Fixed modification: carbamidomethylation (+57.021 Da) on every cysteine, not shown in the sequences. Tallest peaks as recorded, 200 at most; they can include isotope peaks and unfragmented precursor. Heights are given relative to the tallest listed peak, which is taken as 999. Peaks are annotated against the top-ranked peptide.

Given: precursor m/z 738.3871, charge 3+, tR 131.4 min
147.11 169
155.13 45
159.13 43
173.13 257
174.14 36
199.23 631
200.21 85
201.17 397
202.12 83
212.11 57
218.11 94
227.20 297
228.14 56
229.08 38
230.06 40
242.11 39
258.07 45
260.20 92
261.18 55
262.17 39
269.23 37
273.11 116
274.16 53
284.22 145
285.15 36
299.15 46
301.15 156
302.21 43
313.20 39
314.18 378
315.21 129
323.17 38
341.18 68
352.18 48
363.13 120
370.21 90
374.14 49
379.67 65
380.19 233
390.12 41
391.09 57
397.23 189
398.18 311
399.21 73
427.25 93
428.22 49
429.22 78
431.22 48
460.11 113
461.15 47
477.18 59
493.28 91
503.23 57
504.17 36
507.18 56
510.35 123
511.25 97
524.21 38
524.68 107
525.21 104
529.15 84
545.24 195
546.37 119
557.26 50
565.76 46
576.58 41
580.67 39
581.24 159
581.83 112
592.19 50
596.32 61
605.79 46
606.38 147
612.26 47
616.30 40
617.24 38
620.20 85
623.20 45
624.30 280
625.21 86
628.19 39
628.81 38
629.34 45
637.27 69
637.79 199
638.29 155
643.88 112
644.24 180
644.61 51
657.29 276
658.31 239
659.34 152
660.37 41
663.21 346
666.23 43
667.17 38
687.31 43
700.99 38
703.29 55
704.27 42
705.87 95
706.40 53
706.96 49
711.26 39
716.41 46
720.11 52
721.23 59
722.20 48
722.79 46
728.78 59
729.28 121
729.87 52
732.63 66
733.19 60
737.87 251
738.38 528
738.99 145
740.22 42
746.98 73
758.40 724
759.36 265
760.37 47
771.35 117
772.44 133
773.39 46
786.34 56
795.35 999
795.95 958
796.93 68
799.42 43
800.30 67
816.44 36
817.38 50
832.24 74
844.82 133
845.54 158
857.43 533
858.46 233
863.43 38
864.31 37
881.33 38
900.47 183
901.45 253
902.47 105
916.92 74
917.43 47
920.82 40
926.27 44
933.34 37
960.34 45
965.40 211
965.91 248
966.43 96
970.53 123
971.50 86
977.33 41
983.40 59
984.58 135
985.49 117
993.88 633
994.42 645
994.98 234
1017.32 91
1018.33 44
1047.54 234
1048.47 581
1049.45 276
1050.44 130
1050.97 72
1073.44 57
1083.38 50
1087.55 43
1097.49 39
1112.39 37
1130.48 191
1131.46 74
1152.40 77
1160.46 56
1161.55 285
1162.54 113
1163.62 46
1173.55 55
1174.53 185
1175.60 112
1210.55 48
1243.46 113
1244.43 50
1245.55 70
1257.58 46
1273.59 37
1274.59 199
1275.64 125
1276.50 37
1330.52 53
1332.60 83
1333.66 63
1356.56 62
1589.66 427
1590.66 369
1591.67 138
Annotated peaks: 147.11 y1, 199.23 y3++ or a2, 227.20 b2, 242.11 y2-H2O, 260.20 y2, 284.22 b3, 363.13 b4-H2O, 380.19 y3-NH3 or y6++, 397.23 y3, 493.28 y4-NH3, 507.18 b6-H2O, 510.35 y4, 525.21 b6, 624.30 b7, 625.21 b7 13C, 644.24 y17+++, 657.29 y5, 663.21 y18+++, 758.40 y6, 759.36 y6 13C, 795.35 y13++, 844.82 y14++, 857.43 y7, 858.46 y7 13C, 881.33 b9, 916.92 y16++, 965.91 y17++, 970.53 y8, 971.50 y8 13C, 994.42 y18++, 1083.38 b11, 1130.48 y9, 1131.46 y9 13C, 1243.46 b12, 1244.43 b12 13C, 1245.55 y10, 1332.60 y11, 1333.66 y11 13C, 1356.56 b13, 1589.66 y13, 1590.66 y13 13C
Proposed peptide: ILGPGSVPCSDCLVTFIHLK
Confidence: 99%
Also possible: none found
Monoisotopic mass: 2212.1384 Da; Mass error: +0.5 ppm; Intensity explained: 36%; Cleavages seen: 16 of 19; Protein's organism: Mus musculus; Precursor neutral mass: 2212.139 Da

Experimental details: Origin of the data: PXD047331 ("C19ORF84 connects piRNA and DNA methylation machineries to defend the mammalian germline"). Sample: Mus musculus. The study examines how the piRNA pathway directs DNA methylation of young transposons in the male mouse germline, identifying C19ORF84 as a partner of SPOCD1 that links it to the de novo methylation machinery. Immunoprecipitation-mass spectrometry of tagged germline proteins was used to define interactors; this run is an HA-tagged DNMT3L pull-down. enzyme=trypsin. The instrument in this experiment was Orbitrap Fusion Lumos; ions were fragmented by HCD. The fragment scans are low resolution (about ±0.5 m/z).